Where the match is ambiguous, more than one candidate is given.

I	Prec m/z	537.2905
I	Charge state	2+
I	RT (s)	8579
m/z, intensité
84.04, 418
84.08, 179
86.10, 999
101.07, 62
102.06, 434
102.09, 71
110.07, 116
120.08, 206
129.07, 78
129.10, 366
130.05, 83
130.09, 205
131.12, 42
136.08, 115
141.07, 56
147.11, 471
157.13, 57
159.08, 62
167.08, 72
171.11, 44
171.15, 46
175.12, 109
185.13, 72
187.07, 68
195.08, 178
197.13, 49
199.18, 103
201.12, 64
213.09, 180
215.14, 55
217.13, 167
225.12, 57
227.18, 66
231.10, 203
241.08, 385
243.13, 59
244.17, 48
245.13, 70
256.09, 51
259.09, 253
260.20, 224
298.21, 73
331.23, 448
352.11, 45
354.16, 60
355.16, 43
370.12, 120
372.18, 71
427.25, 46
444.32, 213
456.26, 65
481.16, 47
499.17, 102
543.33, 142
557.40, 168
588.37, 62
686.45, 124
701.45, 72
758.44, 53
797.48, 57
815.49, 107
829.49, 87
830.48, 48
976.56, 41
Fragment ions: 147.11: y1 | 260.20: y2 | 331.23: y3 | 444.32: y4 | 557.40: y5 | 686.45: y6 | 815.49: y7 | 259.09: b2 | 129.10: y1-H2O | 130.09: y1-NH3 | 797.48: y7-H2O | 241.08: b2-H2O | 370.12: b3-H2O | 499.17: b4-H2O | 102.06: a1 | 231.10: a2 | 157.13: IA-CO internal | 185.13: IA internal | 199.18: LI-CO internal | 215.14: EL-CO internal | 225.12: EL-H2O internal | 227.18: LI internal | 243.13: EL internal | 298.21: LIA internal | 354.16: EEL-H2O internal | 372.18: EEL internal | 427.25: ELIA internal | 84.04: Imm-E-H2O | 84.08: Imm-K-NH3 | 86.10: Imm-L/I
First choice: EEEELIALK
Probability: 0.99
PTMs: none; Calculated monoisotopic mass: 1072.5652 Da; Mass error: +1.2 ppm; Cleavages seen: 7 of 8; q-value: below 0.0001; From protein: Troponin T type 3b (Skeletal, fast) isoform X2 (tnnt3b, A0AB32TXX1); Location: 129-137; Species: Danio rerio; Observed mass: 1072.566 Da

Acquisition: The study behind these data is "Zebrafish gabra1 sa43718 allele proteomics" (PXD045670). organism=Danio rerio. Sample details: material: whole brain homogenate. The protease here was trypsin. Which instrument? Q Exactive.